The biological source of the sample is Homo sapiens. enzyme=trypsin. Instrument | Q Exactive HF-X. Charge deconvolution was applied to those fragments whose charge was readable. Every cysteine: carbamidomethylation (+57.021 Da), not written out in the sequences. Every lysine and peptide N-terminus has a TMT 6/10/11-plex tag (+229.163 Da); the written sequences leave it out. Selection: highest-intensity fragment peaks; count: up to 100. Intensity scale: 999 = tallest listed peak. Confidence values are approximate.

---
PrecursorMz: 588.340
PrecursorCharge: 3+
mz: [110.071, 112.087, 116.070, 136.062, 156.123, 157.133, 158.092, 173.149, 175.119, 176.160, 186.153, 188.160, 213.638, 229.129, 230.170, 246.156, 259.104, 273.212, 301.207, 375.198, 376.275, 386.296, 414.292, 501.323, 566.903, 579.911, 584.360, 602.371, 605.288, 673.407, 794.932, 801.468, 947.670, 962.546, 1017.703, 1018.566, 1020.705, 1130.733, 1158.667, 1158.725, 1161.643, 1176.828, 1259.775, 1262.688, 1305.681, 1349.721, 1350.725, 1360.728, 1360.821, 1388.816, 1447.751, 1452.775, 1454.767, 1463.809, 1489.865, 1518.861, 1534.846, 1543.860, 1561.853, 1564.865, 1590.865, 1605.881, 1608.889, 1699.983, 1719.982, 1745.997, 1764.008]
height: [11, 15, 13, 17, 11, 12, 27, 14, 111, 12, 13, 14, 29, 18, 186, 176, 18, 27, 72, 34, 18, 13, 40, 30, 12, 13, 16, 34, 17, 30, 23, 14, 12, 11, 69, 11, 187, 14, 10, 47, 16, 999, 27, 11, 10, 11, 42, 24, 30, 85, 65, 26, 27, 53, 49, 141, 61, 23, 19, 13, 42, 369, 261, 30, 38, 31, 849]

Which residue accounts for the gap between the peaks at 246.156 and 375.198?
The distance between the peaks is 129.042, which fits the residue mass of glutamate (E), 129.043.

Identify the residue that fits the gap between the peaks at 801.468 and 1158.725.
Between the peaks lies a gap of 357.257, matching lysine (K) with a TMT 6/10/11-plex tag, for which the residue mass is 357.258.

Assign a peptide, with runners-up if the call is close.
{"ALSTAQKTEEAR": "99%"}

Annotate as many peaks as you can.
112.087 Imm-R-NH3; 158.092 y(1)-NH3; 175.119 y(1); 229.129 y(2)-NH3; 230.170 intact tag; 246.156 y(2); 273.212 a(1); 301.207 b(1); 375.198 y(3); 386.296 a(2); 414.292 b(2); 501.323 b(3); 584.360 b(4)-H2O; 602.371 b(4); 605.288 y(5); 673.407 b(5); 801.468 b(6); 962.546 y(6); 1130.733 a(7); 1158.725 b(7); 1161.643 y(8); 1259.775 b(8); 1262.688 y(9); 1349.721 y(10); 1360.821 a(9); 1388.816 b(9)

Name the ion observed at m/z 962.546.
m/z 962.546: y(6), the last 6 residues (KTEEAR), charge 1+.

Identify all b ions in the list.
b1, b2, b3, b4, b5, b6, b7, b8 and b9.

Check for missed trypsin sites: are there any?
1 missed, following K7.